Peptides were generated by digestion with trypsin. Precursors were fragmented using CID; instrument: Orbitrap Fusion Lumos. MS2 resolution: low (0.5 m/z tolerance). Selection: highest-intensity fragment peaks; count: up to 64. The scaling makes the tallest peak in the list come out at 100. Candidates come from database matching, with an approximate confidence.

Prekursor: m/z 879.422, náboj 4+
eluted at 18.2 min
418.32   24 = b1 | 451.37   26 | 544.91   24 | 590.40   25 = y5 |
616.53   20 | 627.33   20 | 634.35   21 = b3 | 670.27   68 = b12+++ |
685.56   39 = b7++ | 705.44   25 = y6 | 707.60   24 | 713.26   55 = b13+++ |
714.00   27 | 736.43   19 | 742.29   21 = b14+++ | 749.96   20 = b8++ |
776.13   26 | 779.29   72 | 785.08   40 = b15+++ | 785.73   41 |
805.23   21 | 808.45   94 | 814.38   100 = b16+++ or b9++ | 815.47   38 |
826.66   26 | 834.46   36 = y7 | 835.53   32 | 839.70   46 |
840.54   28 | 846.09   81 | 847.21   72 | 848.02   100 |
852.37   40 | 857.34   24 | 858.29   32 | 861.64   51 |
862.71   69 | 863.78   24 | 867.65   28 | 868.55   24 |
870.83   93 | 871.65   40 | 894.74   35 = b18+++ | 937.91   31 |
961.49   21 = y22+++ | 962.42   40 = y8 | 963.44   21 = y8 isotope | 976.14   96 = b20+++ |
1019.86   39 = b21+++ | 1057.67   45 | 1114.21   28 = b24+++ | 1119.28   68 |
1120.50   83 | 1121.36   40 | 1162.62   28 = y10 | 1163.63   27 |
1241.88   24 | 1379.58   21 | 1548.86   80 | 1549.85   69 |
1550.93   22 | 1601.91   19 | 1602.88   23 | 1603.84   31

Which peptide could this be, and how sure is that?
#1 [+304.2071]-LTDTSK[+304.2071]DEENHEESESLQEDMLGNR (near certain, 99%)

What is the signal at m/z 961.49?
m/z 961.49 is y22+++: the last 22 residues (TSKDEENHEESESLQEDMLGNR), charge 3+.

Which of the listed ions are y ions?
y5, y6, y7, y8, y10 and y22.